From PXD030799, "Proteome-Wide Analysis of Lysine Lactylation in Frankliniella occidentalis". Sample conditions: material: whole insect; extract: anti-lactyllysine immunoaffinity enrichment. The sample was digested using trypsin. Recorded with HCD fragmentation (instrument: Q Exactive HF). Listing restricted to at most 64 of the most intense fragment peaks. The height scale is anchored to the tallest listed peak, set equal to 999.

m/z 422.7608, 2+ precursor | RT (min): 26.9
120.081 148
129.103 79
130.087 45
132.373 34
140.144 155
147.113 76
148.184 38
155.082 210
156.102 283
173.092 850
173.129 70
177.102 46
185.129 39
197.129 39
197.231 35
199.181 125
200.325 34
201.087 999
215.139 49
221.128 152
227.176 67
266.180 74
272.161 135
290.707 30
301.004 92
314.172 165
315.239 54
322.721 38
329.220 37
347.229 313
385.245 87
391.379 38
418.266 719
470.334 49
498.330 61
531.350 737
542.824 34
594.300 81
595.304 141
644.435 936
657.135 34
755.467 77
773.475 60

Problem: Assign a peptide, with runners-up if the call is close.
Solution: AELLAK(lac)K
Match confidence: 90%
Alternatives: none

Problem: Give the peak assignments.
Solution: y(1)-H2O at 129.103; y(1)-NH3 at 130.087; y(1) at 147.113; a(2) at 173.092; int. LA at 185.129; int. LL-CO at 199.181; b(2) at 201.087; int. LL at 227.176; y(4)++ at 266.180; int. AK(lac) at 272.161; b(3) at 314.172; y(5)++ at 322.721; y(2)-H2O at 329.220; y(2) at 347.229; int. LAK(lac) at 385.245; y(3) at 418.266; int. LLAK(lac) at 498.330; y(4) at 531.350; y(5) at 644.435; y(6)-H2O at 755.467; y(6) at 773.475

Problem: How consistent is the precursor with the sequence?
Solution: Using the theoretical m/z of 422.7606, one obtains an error of +0.6 ppm.

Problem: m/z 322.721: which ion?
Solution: Ion: y(5)++. m/z: 322.721. Corresponds to the last 5 residues (LLAKK), charge 2+.